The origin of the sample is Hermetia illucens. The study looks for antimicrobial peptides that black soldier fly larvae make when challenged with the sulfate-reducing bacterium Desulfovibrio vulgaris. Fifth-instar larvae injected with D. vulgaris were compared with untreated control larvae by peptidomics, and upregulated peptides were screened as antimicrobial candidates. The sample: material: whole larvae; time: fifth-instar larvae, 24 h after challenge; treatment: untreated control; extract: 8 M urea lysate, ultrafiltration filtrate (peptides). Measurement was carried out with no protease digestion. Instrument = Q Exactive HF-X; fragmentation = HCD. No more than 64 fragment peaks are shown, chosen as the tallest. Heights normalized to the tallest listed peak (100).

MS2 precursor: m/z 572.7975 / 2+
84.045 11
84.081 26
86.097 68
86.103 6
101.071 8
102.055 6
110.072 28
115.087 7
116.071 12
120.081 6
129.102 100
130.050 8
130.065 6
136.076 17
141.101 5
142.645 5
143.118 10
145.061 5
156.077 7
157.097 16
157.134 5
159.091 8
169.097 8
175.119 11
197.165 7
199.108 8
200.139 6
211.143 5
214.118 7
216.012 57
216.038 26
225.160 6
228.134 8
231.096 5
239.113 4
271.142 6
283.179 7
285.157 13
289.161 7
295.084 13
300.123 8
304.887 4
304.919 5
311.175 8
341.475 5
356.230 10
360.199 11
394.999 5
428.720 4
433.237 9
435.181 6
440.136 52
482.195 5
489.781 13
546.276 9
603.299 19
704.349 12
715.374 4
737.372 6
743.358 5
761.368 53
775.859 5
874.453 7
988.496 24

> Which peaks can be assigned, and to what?
175.12 -> y1, 289.16 -> y3, 360.20 -> y4, 546.28 -> y5, 603.30 -> y6, 704.35 -> y7, 761.37 -> y8, 874.45 -> y9, 988.50 -> y11, 157.10 -> b2, 214.12 -> b3, 271.14 -> b4, 743.36 -> y8-H2O, 428.72 -> y9-H2O^2, 129.10 -> a2, 228.13 -> internal-GGL, 285.16 -> internal-GGLG, 86.10 -> Imm-L/I, 159.09 -> Imm-W

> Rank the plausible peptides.
GVGGLGTGWAGGR
Probability correct: 0.99

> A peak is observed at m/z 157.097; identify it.
The signal at m/z 157.097 corresponds to b2, namely the first 2 residues (GV), charge 1+.

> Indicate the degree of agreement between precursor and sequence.
Compared with the calculated m/z (572.7965), the error amounts to +1.7 ppm.